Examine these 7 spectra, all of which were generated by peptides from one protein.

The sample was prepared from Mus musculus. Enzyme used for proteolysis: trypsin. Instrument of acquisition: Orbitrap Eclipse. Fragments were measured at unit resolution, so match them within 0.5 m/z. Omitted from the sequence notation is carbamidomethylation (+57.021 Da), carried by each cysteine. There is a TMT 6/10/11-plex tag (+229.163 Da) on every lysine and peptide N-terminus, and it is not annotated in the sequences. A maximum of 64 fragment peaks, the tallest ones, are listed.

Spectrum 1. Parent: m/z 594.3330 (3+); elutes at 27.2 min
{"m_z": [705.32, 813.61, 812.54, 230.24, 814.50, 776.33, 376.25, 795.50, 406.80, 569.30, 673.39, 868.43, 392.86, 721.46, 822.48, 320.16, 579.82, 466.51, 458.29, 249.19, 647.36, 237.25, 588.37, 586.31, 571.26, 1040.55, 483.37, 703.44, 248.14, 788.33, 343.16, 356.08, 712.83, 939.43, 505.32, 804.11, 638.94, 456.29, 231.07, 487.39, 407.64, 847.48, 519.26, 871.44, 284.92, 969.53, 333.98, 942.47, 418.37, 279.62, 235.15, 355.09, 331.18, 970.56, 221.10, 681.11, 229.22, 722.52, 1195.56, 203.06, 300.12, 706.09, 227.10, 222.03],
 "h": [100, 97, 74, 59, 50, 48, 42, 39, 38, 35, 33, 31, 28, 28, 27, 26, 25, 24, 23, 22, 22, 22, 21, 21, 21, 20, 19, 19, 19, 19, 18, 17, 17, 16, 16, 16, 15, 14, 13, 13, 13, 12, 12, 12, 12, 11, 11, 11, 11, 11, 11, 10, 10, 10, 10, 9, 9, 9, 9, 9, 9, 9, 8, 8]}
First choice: SRLPEFTESEK
Conf.: secure
Ions assigned: 812.54 b5+; 376.25 y1+; 406.80 b5++; 721.46 y4+; 822.48 y5+; 237.25 b2++; 588.37 precursor-H2O+++; 586.31 b8-H2O++ or b3+; 703.44 b10++ or y4-H2O+; 505.32 y2+; 638.94 b9++; 456.29 b2-NH3+; 487.39 y2-H2O+; 969.53 y6+; 722.52 y4+ isotope; 1195.56 y8+

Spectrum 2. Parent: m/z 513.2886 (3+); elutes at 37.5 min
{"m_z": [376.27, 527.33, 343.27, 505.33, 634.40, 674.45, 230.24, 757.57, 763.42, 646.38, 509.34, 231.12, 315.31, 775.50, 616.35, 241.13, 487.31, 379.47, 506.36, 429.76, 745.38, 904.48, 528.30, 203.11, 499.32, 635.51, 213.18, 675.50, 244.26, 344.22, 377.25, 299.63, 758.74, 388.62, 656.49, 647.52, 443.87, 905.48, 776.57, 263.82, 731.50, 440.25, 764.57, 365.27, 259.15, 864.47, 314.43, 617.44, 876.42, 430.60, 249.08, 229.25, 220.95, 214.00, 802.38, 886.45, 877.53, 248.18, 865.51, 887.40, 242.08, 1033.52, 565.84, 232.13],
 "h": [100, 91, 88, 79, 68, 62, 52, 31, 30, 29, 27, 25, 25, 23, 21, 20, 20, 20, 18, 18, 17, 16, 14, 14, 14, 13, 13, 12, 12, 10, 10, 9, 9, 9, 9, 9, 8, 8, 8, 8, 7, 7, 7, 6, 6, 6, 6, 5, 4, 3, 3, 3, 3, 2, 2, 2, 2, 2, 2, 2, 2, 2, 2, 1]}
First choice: LPSFTEEEK
Conf.: secure
Ions assigned: 376.27 y1+; 527.33 b3+; 343.27 b1+; 505.33 y2+; 634.40 y3+; 674.45 b4+; 763.42 y4+; 509.34 b3-H2O+; 315.31 a1+; 775.50 b5+; 616.35 y3-H2O+; 487.31 y2-H2O+; 379.47 b5-H2O++; 745.38 y4-H2O+; 904.48 b6+; 528.30 b3+ isotope; 499.32 a3+; 635.51 y3+ isotope; 675.50 b4+ isotope; 377.25 y1+ isotope; 443.87 b6-H2O++; 905.48 b6+ isotope; 776.57 b5+ isotope; 440.25 b2+; 764.57 y4+ isotope; 864.47 y5+; 865.51 y5+ isotope; 1033.52 b7+

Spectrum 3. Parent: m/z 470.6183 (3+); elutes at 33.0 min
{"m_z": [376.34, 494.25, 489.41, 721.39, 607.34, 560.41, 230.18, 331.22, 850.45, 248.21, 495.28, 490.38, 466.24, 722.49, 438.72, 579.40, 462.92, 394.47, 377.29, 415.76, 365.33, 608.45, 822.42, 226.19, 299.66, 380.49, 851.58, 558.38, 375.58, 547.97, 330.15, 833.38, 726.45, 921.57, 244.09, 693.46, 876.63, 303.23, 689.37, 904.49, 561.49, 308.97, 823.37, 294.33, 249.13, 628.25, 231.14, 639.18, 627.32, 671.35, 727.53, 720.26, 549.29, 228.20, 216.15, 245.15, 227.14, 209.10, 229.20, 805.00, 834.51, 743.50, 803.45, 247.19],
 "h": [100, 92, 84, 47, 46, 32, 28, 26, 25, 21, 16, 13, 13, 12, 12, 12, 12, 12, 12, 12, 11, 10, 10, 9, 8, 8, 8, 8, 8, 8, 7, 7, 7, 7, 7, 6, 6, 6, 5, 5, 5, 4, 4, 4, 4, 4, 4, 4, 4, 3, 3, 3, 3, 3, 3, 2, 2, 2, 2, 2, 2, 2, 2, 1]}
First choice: TYINEALK
Conf.: secure
Ions assigned: 376.34 y1+; 494.25 b2+; 489.41 y2+; 721.39 b4+; 607.34 b3+; 560.41 y3+; 331.22 b1+; 850.45 b5+; 495.28 b2+ isotope; 490.38 y2+ isotope; 466.24 a2+; 722.49 b4+ isotope; 579.40 a3+; 377.29 y1+ isotope; 608.45 b3+ isotope; 851.58 b5+ isotope; 833.38 b5-NH3+; 921.57 b6+; 303.23 a1+; 689.37 y4+; 904.49 b6-NH3+; 561.49 y3+ isotope; 834.51 b5-NH3+ isotope; 803.45 y5+

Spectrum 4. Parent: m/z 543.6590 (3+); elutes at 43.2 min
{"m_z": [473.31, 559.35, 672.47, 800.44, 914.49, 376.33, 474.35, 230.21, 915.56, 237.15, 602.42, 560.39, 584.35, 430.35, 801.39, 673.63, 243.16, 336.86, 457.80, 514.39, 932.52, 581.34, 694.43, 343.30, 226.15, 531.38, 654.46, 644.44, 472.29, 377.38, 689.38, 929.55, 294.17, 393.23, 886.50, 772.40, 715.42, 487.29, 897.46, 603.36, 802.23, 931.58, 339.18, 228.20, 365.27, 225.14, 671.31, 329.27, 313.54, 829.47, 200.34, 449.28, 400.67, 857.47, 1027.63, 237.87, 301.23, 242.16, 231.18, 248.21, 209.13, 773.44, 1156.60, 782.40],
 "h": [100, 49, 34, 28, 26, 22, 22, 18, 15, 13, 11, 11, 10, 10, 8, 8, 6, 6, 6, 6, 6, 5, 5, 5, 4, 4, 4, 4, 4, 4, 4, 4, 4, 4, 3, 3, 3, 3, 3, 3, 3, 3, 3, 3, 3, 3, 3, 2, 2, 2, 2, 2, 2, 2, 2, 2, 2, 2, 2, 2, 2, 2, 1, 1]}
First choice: LSELQNLEPK
Conf.: secure
Ions assigned: 473.31 y2+; 559.35 b3+; 672.47 b4+; 800.44 b5+; 914.49 b6+; 376.33 y1+; 474.35 y2+ isotope; 915.56 b6+ isotope; 237.15 y2++; 602.42 y3+; 560.39 b3+ isotope; 584.35 y3-H2O+; 430.35 b2+; 801.39 b5+ isotope; 673.63 b4+ isotope; 457.80 b6++; 514.39 b7++; 343.30 b1+; 531.38 a3+; 654.46 b4-H2O+; 377.38 y1+ isotope; 715.42 y4+; 603.36 y3+ isotope; 829.47 y5+; 1027.63 b7+; 1156.60 b8+

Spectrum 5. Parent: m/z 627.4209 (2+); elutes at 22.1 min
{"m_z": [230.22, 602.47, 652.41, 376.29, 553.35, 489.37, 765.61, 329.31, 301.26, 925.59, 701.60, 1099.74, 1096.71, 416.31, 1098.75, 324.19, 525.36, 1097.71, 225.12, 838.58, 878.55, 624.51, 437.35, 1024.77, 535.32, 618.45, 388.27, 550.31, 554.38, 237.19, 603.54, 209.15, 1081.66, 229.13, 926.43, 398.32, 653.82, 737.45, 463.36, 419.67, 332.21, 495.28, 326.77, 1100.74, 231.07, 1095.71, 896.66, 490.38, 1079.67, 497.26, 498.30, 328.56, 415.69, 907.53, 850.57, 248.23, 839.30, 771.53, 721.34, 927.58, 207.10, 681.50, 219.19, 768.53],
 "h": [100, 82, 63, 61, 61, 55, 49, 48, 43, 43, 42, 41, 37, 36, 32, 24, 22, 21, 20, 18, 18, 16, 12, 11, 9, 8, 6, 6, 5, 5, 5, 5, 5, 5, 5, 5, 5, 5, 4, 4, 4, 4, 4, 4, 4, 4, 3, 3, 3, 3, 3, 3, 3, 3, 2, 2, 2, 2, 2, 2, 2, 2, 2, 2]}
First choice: VSHVIIK
Conf.: secure
Ions assigned: 602.47 y3+; 652.41 b4+; 376.29 y1+; 553.35 b3+; 489.37 y2+; 765.61 b5+; 329.31 b1+; 301.26 a1+; 925.59 y6+; 701.60 y4+; 416.31 b2+; 525.36 a3+; 838.58 y5+; 878.55 b6+; 624.51 a4+; 535.32 b3-H2O+; 618.45 precursor-H2O++; 388.27 a2+; 554.38 b3+ isotope; 603.54 y3+ isotope; 926.43 y6+ isotope; 398.32 b2-H2O+; 463.36 y6++; 490.38 y2+ isotope; 907.53 y6-H2O+; 850.57 a6+

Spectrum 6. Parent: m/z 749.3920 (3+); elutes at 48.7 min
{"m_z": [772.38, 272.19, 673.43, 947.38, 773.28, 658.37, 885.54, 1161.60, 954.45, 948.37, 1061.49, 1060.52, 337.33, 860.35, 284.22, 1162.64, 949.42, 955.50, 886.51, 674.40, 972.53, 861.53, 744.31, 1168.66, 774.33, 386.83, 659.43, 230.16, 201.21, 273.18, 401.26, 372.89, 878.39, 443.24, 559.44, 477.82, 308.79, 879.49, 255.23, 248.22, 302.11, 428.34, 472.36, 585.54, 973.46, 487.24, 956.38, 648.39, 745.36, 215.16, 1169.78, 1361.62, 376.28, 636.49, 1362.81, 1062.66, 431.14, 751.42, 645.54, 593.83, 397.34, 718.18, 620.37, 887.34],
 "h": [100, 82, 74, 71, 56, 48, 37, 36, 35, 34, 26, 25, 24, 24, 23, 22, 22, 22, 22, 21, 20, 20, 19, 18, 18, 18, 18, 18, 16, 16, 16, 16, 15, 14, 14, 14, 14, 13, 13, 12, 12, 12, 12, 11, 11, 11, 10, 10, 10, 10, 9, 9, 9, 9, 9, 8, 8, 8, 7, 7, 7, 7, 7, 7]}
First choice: NSQGGVISITISSDWAEPR
Conf.: secure
Ions assigned: 772.38 b6+; 272.19 y2+; 673.43 b5+; 947.38 y8+; 658.37 y5+; 885.54 b7+; 1161.60 y10+; 954.45 b8-H2O+; 948.37 y8+ isotope; 1060.52 y9+; 337.33 b5++; 860.35 y7+; 1162.64 y10+ isotope; 886.51 b7+ isotope; 674.40 b5+ isotope; 972.53 b8+; 1168.66 b10-H2O+; 659.43 y5+ isotope; 201.21 y3++; 401.26 y3+; 559.44 b3+; 308.79 b4++; 472.36 y4+; 973.46 b8+ isotope; 1169.78 b10-H2O+ isotope; 1361.62 y12+; 1362.81 y12+ isotope; 431.14 b2+ or y7++; 593.83 b10++

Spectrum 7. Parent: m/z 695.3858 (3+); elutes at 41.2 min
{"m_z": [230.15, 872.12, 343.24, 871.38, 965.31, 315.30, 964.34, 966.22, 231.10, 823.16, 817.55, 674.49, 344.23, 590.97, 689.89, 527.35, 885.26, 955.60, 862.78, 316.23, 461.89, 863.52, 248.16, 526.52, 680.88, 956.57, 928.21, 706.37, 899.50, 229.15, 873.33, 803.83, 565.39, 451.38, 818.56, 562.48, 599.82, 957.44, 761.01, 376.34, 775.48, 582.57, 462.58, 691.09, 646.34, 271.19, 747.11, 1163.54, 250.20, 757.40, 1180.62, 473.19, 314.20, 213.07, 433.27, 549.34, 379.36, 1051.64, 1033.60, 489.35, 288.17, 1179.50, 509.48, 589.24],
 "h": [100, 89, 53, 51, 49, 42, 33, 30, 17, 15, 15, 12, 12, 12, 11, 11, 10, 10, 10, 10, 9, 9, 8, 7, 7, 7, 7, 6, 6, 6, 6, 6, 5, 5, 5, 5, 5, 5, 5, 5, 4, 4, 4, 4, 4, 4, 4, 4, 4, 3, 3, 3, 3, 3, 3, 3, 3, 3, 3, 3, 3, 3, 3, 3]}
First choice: LPSFTEEEKNYIR
Conf.: secure
Ions assigned: 343.24 b1+; 871.38 y12++; 315.30 a1+; 823.16 y11++; 817.55 b10++; 674.49 b4+; 590.97 y7++; 527.35 b3+; 955.60 b12++; 862.78 y12-H2O++ or y12-NH3++; 461.89 y5++; 526.52 y6++; 565.39 y4+; 451.38 y3+; 775.48 b5+; 271.19 y2-NH3+; 757.40 b5-H2O+; 1180.62 y7+; 433.27 y3-H2O+; 1051.64 y6+; 288.17 y2+

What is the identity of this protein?
Lactase/phlorizin hydrolase (Lct, F8VPT3).